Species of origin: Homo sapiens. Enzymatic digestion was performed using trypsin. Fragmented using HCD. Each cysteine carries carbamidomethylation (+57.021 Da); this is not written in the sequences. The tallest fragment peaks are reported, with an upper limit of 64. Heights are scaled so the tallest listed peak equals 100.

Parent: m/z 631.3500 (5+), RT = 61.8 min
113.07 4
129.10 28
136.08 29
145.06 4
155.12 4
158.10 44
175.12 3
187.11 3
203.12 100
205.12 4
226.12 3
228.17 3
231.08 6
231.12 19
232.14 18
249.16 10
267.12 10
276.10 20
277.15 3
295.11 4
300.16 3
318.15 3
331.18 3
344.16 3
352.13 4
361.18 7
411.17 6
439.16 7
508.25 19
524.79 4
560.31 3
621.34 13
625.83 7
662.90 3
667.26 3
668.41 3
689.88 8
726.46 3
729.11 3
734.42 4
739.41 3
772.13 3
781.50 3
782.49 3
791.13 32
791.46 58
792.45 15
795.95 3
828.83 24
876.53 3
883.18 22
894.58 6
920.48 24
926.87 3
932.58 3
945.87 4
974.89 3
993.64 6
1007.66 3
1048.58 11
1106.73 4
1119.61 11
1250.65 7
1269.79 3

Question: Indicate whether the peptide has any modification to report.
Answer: No modifications to list.

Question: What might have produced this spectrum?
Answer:
  MVSGMYLGELVRLILVKMAKEGLLFEGR 0.90

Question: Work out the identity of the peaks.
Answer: y(1) at 175.12 | y(2) at 232.14 | y(3) at 361.18 | y(4) at 508.25 | y(5) at 621.34 | y(6) at 734.42 | y(8) at 920.48 | y(9) at 1048.58 | y(9) 2+ at 524.79 | y(10) at 1119.61 | y(10) 2+ at 560.31 | y(11) at 1250.65 | y(11) 2+ at 625.83 | y(12) 2+ at 689.88 | y(13) 2+ at 739.41 | y(14) 2+ at 795.95 | y(19) 3+ at 729.11 | y(20) 3+ at 772.13 | y(21) 3+ at 791.13 | y(22) 3+ at 828.83 | y(23) 3+ at 883.18 | y(24) 3+ at 926.87 | y(25) 3+ at 945.87 | y(26) 3+ at 974.89 | b(2) at 231.12 | b(3) at 318.15 | a(2) at 203.12 | int. SG at 145.06 | int. VS at 187.11 | int. VK at 228.17 | int. YL-CO at 249.16 | int. MY-CO at 267.12 | int. SGM at 276.10 | int. YL at 277.15 | int. MY at 295.11 | int. LGE at 300.16 | int. KMA at 331.18 | int. GMY at 352.13 | int. SGMY at 439.16 | imm Y at 136.08